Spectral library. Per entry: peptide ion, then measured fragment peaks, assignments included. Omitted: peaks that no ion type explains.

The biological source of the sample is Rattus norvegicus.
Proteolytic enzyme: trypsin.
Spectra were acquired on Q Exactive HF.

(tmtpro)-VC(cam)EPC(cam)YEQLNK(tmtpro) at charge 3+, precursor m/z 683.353
136.076/53 [imm(Y)]
230.096/8 [internal-PC(cam)-CO]
240.098/5 [internal-EQ-H2O]
258.090/11 [internal-PC(cam)]
258.108/2 [internal-EQ]
265.118/4 [internal-YE-CO]
290.080/2 [internal-C(cam)E]
293.113/7 [internal-YE]
305.214/9 [tag ion]
376.288/3 [a1]
404.282/19 [b1]
421.153/3 [internal-PC(cam)Y]
421.172/2 [internal-YEQ]
451.319/21 [y1]
453.143/2 [internal-C(cam)YE]
548.336/6 [y2-NH3]
550.196/6 [internal-EPC(cam)Y]
564.313/18 [b2]
565.362/54 [y2]
661.420/3 [y3-NH3]
665.361/12 [a3]
678.255/4 [internal-PC(cam)YEQ]
678.446/25 [y3]
693.355/100 [b3]
788.493/5 [y4-H2O]
789.478/10 [y4-NH3]
790.408/6 [b4]
806.504/9 [y4]
917.536/2 [y5-H2O]
918.521/2 [y5-NH3]
922.444/12 [a5]
932.428/2 [b5-H2O]
935.547/6 [y5]
950.438/45 [b5]
1085.507/6 [a6]
1098.611/2 [y6]
1113.502/9 [b6]
1214.550/2 [a7]
1242.545/11 [b7]
1370.604/3 [b8]
Chance of being right: 99%

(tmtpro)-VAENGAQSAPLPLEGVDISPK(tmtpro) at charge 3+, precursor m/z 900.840
183.149/25 [internal-PL-CO]
211.144/18 [internal-PL]
305.214/5 [tag ion]
308.198/3 [internal-PLP]
340.187/19 [internal-PLE]
397.208/13 [internal-PLEG]
401.167/4 [internal-EGVD]
404.283/15 [b1]
421.281/3 [internal-PLPL]
451.320/19 [y1]
475.320/11 [b2]
496.276/8 [internal-PLEGV]
548.373/100 [y2]
550.323/4 [internal-PLPLE]
604.362/17 [b3]
607.346/3 [internal-PLPLEG]
611.304/24 [internal-PLEGVD]
617.394/4 [y3-H2O]
635.405/62 [y3]
718.406/18 [b4]
748.489/20 [y4]
757.417/3 [b5-H2O]
775.427/46 [b5]
818.470/7 [a6]
829.438/4 [b6-NH3]
846.463/57 [b6]
863.516/33 [y5]
946.528/4 [a7]
956.510/4 [b7-H2O]
962.585/5 [y6]
974.523/27 [b7]
1019.606/18 [y7]
1033.560/4 [a8]
1043.543/43 [b8-H2O]
1061.555/33 [b8]
1104.597/7 [y19-H2O 2+]
1114.580/38 [b9-H2O]
1132.592/50 [b9]
1148.649/7 [y8]
1229.645/6 [b10]
1314.735/6 [a11]
1325.709/3 [b11-NH3]
1340.775/4 [y10-H2O]
1342.729/25 [b11]
1358.786/27 [y10]
1568.925/7 [y12]
Chance of being right: 99%

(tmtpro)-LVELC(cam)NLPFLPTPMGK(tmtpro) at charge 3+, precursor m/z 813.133
120.081/38 [imm(F)]
305.215/7 [tag ion]
358.213/9 [internal-LPF]
418.299/14 [b1]
451.320/26 [y1]
508.341/31 [y2]
517.367/18 [b2]
639.382/16 [y3]
646.409/45 [b3]
736.435/100 [y4]
759.494/50 [b4]
837.483/11 [y5]
919.524/26 [b5]
934.535/72 [y6]
1033.568/68 [b6]
1118.658/10 [a7]
1146.651/75 [b7]
1291.740/8 [y9]
Chance of being right: 99%